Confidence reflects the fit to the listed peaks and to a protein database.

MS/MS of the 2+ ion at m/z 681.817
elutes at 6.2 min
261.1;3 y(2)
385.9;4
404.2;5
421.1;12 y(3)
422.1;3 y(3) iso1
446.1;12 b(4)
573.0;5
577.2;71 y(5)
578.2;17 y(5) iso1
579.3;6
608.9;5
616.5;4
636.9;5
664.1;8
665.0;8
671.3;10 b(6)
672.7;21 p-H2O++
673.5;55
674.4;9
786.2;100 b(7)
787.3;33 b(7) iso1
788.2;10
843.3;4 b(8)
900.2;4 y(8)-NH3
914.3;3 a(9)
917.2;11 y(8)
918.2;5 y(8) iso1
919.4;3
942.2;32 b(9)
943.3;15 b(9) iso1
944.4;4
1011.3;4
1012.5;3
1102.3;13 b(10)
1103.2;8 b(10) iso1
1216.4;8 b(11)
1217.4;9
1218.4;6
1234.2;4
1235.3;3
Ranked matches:
1) MSARPQDGVC[Carbamidomethyl]NK: 99%
PTMs: carbamidomethylation on C10
Theoretical neutral mass: 1361.6180 Da
Bond coverage: 7 of 11
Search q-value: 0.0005
Neutral mass: 1361.619 Da
Order not shown by the fragments: M1-R4, P5-Q6

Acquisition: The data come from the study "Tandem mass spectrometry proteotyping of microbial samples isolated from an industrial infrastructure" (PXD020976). Digested with trypsin. Measured on LTQ Orbitrap. Expect fragment mass errors of up to 0.5 m/z.